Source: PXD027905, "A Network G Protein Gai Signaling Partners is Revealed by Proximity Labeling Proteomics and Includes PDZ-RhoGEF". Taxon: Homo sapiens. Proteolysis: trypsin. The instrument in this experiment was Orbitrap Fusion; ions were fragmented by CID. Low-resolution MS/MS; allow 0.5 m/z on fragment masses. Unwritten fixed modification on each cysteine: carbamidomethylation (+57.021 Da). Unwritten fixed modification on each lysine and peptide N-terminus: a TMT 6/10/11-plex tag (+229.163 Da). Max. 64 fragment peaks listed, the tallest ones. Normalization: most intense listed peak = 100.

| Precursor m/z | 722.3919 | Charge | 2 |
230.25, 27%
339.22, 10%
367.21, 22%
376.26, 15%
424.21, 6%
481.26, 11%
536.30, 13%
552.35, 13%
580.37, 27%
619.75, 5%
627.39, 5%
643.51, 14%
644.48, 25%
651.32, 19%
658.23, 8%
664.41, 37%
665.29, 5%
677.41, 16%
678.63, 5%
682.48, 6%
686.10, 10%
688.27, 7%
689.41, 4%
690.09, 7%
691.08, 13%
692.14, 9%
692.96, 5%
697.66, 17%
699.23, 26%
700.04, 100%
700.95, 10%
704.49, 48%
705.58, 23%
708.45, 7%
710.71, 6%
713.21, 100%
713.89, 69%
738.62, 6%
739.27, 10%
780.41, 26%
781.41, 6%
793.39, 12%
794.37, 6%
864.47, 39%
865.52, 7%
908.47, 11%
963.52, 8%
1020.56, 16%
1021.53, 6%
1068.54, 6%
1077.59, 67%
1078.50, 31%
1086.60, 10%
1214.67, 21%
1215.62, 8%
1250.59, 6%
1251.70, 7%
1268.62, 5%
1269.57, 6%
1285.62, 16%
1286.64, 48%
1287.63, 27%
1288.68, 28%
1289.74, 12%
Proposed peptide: HGGVAEQCK - 0.99
Mass error: -0.9 ppm | Bond coverage: 8 of 8 | Source protein: Dedicator of cytokinesis protein 10 (DOCK10, Q96BY6) | Location: 1990-1998
Explained peaks: 339.22 -> a(1); 367.21 -> b(1); 376.26 -> y(1); 424.21 -> b(2); 481.26 -> b(3); 536.30 -> y(2); 552.35 -> a(4); 580.37 -> b(4); 651.32 -> b(5); 664.41 -> y(3); 665.29 -> y(3)+i; 713.21 -> prec-H2O^2; 780.41 -> b(6); 781.41 -> b(6)+i; 793.39 -> y(4); 794.37 -> y(4)+i; 864.47 -> y(5); 865.52 -> y(5)+i; 908.47 -> b(7); 963.52 -> y(6); 1020.56 -> y(7); 1021.53 -> y(7)+i; 1068.54 -> b(8); 1077.59 -> y(8); 1078.50 -> y(8)+i